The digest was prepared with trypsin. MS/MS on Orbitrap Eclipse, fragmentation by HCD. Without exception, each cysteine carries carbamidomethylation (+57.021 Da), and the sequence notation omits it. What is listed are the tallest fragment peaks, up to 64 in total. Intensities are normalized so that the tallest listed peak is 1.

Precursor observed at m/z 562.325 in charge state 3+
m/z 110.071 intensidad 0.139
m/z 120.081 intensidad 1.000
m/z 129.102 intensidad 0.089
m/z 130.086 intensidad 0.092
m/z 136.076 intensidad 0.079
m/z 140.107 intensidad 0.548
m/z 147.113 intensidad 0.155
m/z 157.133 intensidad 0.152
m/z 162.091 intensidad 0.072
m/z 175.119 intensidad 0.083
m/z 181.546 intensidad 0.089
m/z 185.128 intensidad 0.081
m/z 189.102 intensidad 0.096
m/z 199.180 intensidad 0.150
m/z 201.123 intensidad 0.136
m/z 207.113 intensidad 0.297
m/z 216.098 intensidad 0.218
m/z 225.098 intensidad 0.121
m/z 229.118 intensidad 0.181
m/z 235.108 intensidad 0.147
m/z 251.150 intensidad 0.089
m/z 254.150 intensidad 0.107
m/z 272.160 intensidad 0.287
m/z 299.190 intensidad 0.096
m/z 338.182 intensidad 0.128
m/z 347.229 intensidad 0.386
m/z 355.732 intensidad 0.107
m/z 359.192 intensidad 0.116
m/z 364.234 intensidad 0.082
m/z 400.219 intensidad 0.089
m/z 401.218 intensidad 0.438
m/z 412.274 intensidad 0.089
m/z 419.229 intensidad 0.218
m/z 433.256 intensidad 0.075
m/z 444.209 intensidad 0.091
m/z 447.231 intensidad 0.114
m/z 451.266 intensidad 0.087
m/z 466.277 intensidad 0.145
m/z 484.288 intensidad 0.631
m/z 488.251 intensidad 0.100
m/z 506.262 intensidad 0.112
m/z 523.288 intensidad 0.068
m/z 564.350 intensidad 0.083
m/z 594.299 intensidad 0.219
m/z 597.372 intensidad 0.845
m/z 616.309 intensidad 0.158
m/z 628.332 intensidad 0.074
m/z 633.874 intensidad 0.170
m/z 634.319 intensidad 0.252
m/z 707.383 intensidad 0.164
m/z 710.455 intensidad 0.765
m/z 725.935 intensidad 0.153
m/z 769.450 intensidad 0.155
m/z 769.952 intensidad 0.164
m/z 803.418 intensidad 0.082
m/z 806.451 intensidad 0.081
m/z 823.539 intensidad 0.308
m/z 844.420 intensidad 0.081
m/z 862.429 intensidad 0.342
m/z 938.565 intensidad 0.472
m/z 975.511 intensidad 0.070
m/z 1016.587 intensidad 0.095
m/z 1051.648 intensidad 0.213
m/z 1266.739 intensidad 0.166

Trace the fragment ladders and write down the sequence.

The precursor ion (m/z 562.325, charge 3+) has a neutral mass of 1683.953 Da.

In the y series, reading runs from the C-terminus and begins at water plus a proton (19.018):
y1 147.113: +128.095 = K
y3 347.229: +200.116 = tentatively L/I + S, or T + V, order unknown
y4 484.288: +137.059 = H
y5 597.372: +113.084 = L/I
y6 710.455: +113.083 = L/I
y7 823.539: +113.084 = L/I
y8 938.565: +115.026 = D
y9 1051.648: +113.083 = L/I
y11 1266.739: +215.091 = tentatively N + T, or Q + S, order unknown
Step from the last y ion to MH+: 418.22 = a gap (residues unknown)

Starting from a proton (1.007), the b series reads from the N-terminus:
b2 235.108: +234.101 = tentatively A + Y, or F + S, or H + P, order unknown
b(n) 419.229: +184.121 = tentatively A + L/I, order unknown
b(n) 506.262: +87.033 = S
b(n) 634.319: +128.057 = Q
b(n) 862.429: +228.110 = tentatively D + L/I, or E + V, or M + P, order unknown
b(n) 975.511: +113.082 = L/I

These singly charged ions give only part of the sequence: [234.101 Da][184.121 Da]SQLDLLLH[200.116 Da]K. Mass does not tell L from I, so L stands for either.

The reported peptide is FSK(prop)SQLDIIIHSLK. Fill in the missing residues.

- FS: calculated 234.100, observed 234.101
- K(prop): calculated 184.121, observed 184.121
- SL: calculated 200.116, observed 200.116
The peptide's calculated mass is 1683.956 Da.

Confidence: good
Labelled peaks: immonium H 110.071 | immonium F 120.081 | y1-H2O 129.102 | y1-NH3 130.086 | y1 147.113 | internal SL 201.123 | a2 207.113 | internal SQ 216.098 | internal HS 225.098 | internal LD 229.118 | b2 235.108 | internal IH 251.150 | internal SK(prop)-H2O 254.150 | internal SK(prop) 272.160 | y5++ 299.190 | internal IHS 338.182 | y3 347.229 | y6++ 355.732 | internal SK(prop)S 359.192 | internal IIH 364.234 | internal K(prop)SQ 400.219 | b3-H2O 401.218 | y7++ 412.274 | b3 419.229 | internal SQLD 444.209 | internal IIHS 451.266 | y4-H2O 466.277 | y4 484.288 | b4-H2O 488.251 | b4 506.262 | y5 597.372 | b5-H2O 616.309 | y11++ 633.874 | b5 634.319 | y6 710.455 | y12++ 725.935 | y13++ 769.450 | y13++ isotope 769.952 | y7 823.539 | b7-H2O 844.420 | b7 862.429 | y8 938.565 | b8 975.511 | y9 1051.648 | y11 1266.739